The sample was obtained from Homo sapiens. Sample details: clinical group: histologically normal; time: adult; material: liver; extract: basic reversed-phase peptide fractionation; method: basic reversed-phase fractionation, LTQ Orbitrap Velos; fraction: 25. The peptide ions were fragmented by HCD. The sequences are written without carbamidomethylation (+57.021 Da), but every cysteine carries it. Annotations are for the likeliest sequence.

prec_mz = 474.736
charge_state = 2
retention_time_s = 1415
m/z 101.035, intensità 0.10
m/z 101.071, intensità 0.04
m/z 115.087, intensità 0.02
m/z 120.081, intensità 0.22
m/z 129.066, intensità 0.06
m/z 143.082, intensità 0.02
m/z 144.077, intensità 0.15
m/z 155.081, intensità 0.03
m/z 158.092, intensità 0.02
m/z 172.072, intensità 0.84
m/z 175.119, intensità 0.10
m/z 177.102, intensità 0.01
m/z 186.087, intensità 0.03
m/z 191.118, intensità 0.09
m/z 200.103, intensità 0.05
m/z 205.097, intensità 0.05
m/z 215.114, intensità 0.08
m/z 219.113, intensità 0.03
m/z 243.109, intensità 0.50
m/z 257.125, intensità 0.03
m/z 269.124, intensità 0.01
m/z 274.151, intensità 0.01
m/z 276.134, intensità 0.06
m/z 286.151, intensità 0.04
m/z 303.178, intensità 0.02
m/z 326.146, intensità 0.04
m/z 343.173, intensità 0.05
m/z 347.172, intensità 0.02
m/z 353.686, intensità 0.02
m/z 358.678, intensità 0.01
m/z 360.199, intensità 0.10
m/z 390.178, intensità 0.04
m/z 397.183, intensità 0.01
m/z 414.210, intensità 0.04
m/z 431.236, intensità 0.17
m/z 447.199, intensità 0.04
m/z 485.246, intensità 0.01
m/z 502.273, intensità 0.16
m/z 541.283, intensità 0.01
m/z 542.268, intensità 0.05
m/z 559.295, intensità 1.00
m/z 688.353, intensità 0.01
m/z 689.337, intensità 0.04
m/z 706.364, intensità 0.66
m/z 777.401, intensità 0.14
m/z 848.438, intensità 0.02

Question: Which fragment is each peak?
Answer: 101.035 = b1 | 101.071 = imm(Q) | 115.087 = internal-AA-CO | 120.081 = imm(F) | 129.066 = internal-GA | 143.082 = internal-AA | 144.077 = a2 | 158.092 = y1-NH3 | 172.072 = b2 | 175.119 = y1 | 177.102 = internal-FG-CO | 186.087 = internal-GQ | 191.118 = internal-AF-CO | 200.103 = internal-GAA | 205.097 = internal-FG | 215.114 = a3 | 219.113 = internal-AF | 243.109 = b3 | 257.125 = internal-AGQ | 276.134 = internal-AFG | 286.151 = y2-NH3 | 303.178 = y2 | 343.173 = y3-NH3 | 347.172 = internal-AAFG | 353.686 = y7++ | 360.199 = y3 | 390.178 = b4 | 414.210 = y4-NH3 | 431.236 = y4 | 447.199 = b5 | 485.246 = y5-NH3 | 502.273 = y5 | 542.268 = y6-NH3 | 559.295 = y6 | 689.337 = y7-NH3 | 706.364 = y7 | 777.401 = y8 | 848.438 = y9

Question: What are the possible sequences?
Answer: [Carbamyl]-GAAFGAAGQR
P(correct): 99%
Close rivals: n/a

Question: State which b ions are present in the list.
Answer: b1, b2, b3, b4 and b5.

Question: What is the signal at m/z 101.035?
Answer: The ion b1 accounts for m/z 101.035: the first residue (G), charge 1+.